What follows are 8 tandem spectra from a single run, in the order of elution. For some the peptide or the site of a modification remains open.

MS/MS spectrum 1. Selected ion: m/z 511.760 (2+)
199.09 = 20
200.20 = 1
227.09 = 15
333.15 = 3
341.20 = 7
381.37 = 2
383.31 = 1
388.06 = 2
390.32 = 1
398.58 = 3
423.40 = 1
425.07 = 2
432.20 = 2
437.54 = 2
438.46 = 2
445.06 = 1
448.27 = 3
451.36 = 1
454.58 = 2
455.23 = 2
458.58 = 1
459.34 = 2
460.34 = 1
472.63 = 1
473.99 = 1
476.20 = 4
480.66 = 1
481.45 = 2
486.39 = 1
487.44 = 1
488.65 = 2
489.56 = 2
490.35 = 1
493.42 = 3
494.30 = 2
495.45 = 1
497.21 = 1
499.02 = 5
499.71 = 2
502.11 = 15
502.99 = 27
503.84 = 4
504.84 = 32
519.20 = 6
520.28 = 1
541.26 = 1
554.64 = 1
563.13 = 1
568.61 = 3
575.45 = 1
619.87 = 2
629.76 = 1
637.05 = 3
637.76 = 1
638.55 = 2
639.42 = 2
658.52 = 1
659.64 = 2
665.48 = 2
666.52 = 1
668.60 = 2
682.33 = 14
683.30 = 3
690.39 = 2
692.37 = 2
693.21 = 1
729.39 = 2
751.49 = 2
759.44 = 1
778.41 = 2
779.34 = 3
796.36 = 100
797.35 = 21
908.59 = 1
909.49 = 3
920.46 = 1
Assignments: y3 (333.15), y4 (448.27), y5 (519.20), y6 (682.33), y7 (796.36), y7²⁺ (398.58), y8 (909.49), b2 (227.09), b3 (341.20), b6 (690.39), y7-NH3 (779.34), a2 (199.09), a4 (476.20), parent-H2O²⁺ (502.99), y5 isotope (520.28), y6 isotope (683.30), y7 isotope (797.35)
What it could be:
1. LINYADGEK: 99%

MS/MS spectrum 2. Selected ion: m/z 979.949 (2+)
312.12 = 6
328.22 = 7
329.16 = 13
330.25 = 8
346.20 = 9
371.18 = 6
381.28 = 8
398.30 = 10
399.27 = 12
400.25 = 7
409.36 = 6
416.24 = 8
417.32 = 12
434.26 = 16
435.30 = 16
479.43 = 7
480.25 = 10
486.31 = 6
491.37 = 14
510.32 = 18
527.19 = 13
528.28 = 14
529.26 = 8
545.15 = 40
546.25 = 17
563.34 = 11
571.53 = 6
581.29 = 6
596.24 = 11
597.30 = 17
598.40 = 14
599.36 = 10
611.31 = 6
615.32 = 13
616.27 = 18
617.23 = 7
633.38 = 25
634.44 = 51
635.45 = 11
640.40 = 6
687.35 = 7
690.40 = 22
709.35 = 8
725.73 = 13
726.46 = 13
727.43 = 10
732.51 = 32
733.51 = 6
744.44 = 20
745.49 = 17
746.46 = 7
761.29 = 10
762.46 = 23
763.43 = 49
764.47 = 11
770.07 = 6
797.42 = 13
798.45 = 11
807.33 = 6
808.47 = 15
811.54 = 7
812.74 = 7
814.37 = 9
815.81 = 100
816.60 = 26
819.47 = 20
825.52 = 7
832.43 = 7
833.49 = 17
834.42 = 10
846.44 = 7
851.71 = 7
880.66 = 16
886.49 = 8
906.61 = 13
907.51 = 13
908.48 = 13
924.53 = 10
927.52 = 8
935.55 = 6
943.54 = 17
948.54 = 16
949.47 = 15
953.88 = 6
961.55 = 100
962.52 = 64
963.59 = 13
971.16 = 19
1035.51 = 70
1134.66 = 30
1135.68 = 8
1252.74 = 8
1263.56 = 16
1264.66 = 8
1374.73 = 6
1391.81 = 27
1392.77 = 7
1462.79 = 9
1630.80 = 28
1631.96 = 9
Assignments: y4 (434.26), y6 (633.38), y7 (762.46), y8 (948.54), y9 (1035.51), y10 (1134.66), y11 (1263.56), y12 (1391.81), y13 (1462.79), y15 (1630.80), y15²⁺ (815.81), y16²⁺ (880.66), b3 (329.16), b8 (825.52), b9 (924.53), y4-H2O (416.24), y4-NH3 (417.32), y7-H2O (744.44), y12-NH3 (1374.73), y12-H2O²⁺ (687.35), b3-NH3 (312.12), b4-NH3 (409.36), b5-H2O (479.43), b5-NH3 (480.25), b8-NH3 (808.47), b9-NH3 (907.51), a4 (398.30), a8 (797.42), parent-H2O²⁺ (971.16), y10 isotope (1135.68), y11 isotope (1264.66), y12 isotope (1392.77), y15 isotope (1631.96)
What it could be:
1. QAEPAAQEVSE[Carbamidomethyl]EAQSEAK: 60%
2. QAEPAAQEVSEE[Carbamidomethyl]AQSEAK: 10%

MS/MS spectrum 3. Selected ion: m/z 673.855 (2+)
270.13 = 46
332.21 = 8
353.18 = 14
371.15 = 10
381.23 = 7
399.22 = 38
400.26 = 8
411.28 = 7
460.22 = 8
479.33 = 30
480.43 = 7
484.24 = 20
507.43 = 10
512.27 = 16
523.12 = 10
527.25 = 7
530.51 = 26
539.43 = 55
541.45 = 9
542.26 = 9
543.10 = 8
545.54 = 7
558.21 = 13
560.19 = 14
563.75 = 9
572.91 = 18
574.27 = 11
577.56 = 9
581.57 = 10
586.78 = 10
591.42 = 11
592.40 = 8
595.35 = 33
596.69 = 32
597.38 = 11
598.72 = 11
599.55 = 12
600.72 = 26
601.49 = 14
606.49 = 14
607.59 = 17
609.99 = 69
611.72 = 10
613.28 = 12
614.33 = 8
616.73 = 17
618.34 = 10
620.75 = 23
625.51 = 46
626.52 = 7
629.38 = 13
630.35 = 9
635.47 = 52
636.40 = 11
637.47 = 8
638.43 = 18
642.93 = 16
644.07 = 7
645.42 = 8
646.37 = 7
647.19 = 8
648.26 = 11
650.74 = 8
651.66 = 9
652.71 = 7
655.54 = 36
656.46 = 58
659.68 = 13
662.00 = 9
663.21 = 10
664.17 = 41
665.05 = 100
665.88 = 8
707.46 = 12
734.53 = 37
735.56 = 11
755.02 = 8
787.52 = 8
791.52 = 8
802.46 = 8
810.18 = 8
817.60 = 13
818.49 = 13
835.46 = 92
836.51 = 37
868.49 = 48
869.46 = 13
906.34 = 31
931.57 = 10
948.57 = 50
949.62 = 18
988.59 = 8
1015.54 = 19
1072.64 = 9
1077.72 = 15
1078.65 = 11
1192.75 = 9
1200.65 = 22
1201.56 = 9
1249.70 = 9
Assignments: y3 (332.21), y4 (479.33), y5 (635.47), y6 (734.53), y7 (835.46), y8 (948.57), y9 (1077.72), y9²⁺ (539.43), y10 (1192.75), y11 (1249.70), y11²⁺ (625.51), b3 (270.13), b4 (399.22), b5 (512.27), b6 (613.28), b8 (868.49), b9 (1015.54), b10 (1072.64), b11 (1200.65), y5-NH3 (618.34), y8-NH3 (931.57), b4-H2O (381.23), b6-H2O (595.35), a4 (371.15), a5 (484.24), parent-H2O²⁺ (665.05), b4 isotope (400.26), y4 isotope (480.43), y5 isotope (636.40), y6 isotope (735.56), y7 isotope (836.51), b8 isotope (869.46), y8 isotope (949.62), y9 isotope (1078.65), b11 isotope (1201.56)
What it could be:
1. PGDELTVRFGQK: 99%

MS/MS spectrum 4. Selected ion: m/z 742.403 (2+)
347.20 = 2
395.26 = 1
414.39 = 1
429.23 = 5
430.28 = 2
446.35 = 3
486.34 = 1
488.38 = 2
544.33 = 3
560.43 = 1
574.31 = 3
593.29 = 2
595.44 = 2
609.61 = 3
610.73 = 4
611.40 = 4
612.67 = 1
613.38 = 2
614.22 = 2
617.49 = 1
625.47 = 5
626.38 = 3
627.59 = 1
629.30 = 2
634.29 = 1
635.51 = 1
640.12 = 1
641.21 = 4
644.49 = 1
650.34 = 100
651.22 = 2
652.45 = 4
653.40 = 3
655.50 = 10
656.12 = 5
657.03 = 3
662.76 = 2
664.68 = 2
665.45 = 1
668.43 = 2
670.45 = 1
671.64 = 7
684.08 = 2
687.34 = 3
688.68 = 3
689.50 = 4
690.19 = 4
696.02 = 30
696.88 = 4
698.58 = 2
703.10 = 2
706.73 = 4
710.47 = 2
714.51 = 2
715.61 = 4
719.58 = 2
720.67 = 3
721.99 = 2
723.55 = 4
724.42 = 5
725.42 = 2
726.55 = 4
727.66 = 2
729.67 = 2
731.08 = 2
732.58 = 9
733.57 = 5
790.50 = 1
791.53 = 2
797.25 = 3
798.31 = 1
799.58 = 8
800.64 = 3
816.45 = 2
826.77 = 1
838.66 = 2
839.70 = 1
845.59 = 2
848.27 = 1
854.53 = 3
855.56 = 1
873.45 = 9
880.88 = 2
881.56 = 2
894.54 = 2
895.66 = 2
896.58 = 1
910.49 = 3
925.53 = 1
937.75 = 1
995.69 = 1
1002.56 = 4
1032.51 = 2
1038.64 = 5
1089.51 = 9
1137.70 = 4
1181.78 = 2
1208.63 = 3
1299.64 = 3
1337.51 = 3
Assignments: y4 (446.35), y5 (574.31), y6 (687.34), y8 (873.45), y9 (1002.56), y10 (1089.51), y12 (1299.64), b6 (611.40), b9 (910.49), b10 (1038.64), b11 (1137.70), b12 (1208.63), y4-NH3 (429.23), y7-NH3 (799.58), y12²⁺ or b7-H2O (650.34), y7-NH3 isotope (800.64)
What it could be:
1. ALPISEGELQVAEK: 99%

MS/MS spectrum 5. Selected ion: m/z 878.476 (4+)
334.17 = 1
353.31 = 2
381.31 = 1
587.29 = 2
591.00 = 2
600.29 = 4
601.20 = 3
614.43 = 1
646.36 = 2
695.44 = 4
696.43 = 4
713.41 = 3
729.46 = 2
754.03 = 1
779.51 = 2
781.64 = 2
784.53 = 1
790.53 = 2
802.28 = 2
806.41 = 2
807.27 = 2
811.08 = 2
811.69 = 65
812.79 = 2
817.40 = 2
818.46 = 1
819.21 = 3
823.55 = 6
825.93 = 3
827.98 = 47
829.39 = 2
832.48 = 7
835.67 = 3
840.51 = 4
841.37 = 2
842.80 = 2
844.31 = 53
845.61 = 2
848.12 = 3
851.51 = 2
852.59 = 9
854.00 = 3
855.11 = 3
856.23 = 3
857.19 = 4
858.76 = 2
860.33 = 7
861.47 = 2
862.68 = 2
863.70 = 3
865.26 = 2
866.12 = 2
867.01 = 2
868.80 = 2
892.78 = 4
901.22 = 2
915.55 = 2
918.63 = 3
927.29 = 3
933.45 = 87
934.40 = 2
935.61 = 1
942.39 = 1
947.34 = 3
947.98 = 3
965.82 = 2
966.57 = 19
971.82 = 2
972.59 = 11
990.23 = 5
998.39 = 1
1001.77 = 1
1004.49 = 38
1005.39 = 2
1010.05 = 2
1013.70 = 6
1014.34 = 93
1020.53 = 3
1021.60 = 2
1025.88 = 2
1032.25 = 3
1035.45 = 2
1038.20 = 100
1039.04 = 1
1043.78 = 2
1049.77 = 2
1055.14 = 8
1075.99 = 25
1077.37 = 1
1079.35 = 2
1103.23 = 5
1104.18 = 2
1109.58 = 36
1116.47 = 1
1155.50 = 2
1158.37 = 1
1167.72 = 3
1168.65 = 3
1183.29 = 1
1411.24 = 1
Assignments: y10 (972.59), y12²⁺ (591.00), y27³⁺ (933.45), y28³⁺ (966.57), y29³⁺ (1004.49), y30³⁺ (1038.20), y31³⁺ (1075.99), b7 (713.41), b7-H2O (695.44), b7-NH3 (696.43), b21²⁺ or y32³⁺ (1109.58)
What it could be:
1. ALTITNVPGSTLSREADYTLLLHAGPEIAVASTK as its M+1 isotope: 99%

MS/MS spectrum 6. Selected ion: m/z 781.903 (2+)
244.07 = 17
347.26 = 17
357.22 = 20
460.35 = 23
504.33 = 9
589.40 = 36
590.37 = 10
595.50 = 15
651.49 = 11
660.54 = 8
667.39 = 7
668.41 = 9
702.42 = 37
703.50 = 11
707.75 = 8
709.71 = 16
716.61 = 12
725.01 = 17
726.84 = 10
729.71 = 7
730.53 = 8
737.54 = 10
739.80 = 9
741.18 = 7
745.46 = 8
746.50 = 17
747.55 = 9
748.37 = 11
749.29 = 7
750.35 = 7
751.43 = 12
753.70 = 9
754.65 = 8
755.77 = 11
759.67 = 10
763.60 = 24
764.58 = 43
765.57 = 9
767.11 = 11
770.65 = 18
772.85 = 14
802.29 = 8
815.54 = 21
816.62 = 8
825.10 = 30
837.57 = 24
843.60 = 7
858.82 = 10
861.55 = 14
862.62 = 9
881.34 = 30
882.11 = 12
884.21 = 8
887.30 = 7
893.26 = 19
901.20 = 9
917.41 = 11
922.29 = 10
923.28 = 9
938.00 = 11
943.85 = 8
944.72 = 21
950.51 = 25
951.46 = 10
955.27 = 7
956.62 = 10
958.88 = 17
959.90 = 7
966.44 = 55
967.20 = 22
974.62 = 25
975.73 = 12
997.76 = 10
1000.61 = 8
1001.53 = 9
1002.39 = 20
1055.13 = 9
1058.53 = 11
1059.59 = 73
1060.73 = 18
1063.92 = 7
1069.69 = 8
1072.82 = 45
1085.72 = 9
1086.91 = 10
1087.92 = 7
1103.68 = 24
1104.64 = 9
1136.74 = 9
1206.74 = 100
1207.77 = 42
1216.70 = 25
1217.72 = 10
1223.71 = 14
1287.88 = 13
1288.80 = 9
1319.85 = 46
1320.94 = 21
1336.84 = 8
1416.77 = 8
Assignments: y3 (347.26), y4 (460.35), y5 (589.40), y6 (702.42), y7 (815.54), y8 (944.72), y9 (1059.59), y10 (1206.74), y11 (1319.85), y11²⁺ (660.54), b2 (244.07), b3 (357.22), b4 (504.33), b6 (748.37), b7 (861.55), b8 (974.62), b9 (1103.68), b10 (1216.70), b12 (1416.77), b6-H2O (730.53), b7-H2O (843.60), b8-H2O (956.62), parent-H2O²⁺ (772.85), y5 isotope (590.37), y6 isotope (703.50), y7 isotope (816.62), b7 isotope (862.62), b8 isotope (975.73), y9 isotope (1060.73), b9 isotope (1104.64), y10 isotope (1207.77), b10 isotope (1217.72), y11 isotope (1320.94)
What it could be:
1. DQIFDELLELAEK: 99%

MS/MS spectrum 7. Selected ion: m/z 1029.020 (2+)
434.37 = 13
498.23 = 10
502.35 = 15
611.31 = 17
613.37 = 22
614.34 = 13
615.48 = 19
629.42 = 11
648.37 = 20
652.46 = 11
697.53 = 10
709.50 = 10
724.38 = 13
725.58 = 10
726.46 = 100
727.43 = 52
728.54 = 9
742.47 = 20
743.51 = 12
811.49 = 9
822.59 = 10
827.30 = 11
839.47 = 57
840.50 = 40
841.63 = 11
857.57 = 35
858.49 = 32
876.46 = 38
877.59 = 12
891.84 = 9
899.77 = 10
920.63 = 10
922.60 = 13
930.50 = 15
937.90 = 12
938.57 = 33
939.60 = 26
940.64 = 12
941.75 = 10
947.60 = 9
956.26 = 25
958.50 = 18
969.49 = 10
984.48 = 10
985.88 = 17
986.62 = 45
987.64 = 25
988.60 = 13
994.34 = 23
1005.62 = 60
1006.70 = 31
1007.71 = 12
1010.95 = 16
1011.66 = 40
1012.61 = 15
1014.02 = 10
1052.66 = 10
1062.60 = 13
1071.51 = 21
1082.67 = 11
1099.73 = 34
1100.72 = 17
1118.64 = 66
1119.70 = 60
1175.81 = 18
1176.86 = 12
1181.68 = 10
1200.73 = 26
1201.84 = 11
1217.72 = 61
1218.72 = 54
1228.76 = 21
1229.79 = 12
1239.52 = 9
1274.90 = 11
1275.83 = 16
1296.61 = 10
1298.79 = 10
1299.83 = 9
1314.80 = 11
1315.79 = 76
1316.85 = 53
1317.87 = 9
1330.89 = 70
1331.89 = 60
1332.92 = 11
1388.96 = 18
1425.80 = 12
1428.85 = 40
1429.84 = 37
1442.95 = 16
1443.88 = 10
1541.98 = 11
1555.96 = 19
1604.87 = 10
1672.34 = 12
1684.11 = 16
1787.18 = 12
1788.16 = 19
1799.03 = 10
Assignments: y4 (502.35), y5 (615.48), y6 (743.51), y7 (857.57), y8 (986.62), y9 (1099.73), y10 (1228.76), y11 (1315.79), y12 (1428.85), y13 (1541.98), b6 (629.42), b7 (742.47), b9 (958.50), b10 (1071.51), b11 (1200.73), b12 (1314.80), b14 (1555.96), y6-NH3 (726.46), y7-H2O (839.47), y9-NH3 (1082.67), y11-NH3 (1298.79), b5-H2O (498.23), b6-H2O (611.31), b7-H2O (724.38), b8-H2O (811.49), b12-H2O (1296.61), b13-NH3 (1425.80), a9 (930.50), y6-NH3 isotope (727.43), y8 isotope (987.64), y9 isotope (1100.72), b11 isotope (1201.84), y10 isotope (1229.79), y11-NH3 isotope (1299.83), y11 isotope (1316.85), y12 isotope (1429.84)
What it could be:
1. EGAEQ[Deamidated]IISEIQ[Deamidated]NQLQNLK: 65%
2. EGAEQ[Deamidated]IISEIQN[Deamidated]QLQNLK: 20%
3. EGAEQ[Deamidated]IISEIQNQ[Deamidated]LQNLK: 5%

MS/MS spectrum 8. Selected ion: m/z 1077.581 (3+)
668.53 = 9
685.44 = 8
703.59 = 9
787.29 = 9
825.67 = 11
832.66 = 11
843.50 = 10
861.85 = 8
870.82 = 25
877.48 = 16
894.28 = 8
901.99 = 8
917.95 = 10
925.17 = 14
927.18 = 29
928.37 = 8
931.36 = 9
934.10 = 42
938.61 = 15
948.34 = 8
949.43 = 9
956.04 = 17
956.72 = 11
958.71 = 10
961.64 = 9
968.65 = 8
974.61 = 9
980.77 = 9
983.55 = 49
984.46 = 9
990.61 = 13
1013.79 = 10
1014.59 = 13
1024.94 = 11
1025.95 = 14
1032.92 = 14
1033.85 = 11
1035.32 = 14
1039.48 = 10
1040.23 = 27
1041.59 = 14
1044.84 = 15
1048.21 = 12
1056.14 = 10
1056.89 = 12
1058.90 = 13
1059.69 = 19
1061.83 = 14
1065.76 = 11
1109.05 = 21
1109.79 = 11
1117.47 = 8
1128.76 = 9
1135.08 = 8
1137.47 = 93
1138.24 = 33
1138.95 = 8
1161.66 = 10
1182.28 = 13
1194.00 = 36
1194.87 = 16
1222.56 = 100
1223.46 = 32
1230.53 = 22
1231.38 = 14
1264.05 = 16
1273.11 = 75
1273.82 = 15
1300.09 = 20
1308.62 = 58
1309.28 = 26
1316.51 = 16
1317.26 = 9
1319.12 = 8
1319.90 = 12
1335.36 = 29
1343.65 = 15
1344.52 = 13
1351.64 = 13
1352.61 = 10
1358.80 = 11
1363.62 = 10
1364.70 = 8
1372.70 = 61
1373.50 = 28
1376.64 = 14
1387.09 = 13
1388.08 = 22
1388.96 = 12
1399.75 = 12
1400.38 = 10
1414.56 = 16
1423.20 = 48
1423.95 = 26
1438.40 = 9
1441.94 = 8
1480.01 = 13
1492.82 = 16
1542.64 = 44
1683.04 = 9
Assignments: y13 (1399.75), y21²⁺ (1109.05), y22²⁺ (1137.47), y23²⁺ (1194.00), y24²⁺ (1222.56), y25²⁺ (1273.11), y26²⁺ (1308.62), y28²⁺ (1372.70), y29²⁺ (1423.20), y30²⁺ (1480.01), b8 (685.44), b10 (843.50), b32²⁺ (1542.64), b11-H2O (938.61)
What it could be:
1. TAVITGAATGIGQATAEVFANEGARVIIGDIN[Deamidated]K as its M+1 isotope: 50%
2. TAVITGAATGIGQATAEVFAN[Deamidated]EGARVIIGDINK as its M+1 isotope: 35%

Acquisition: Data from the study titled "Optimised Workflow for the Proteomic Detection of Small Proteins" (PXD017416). The sample under study is from Bacillus subtilis subsp. subtilis str. 168. The digest was prepared with trypsin. Fragmented by CID. The fragment scans are low resolution (about ±0.5 m/z).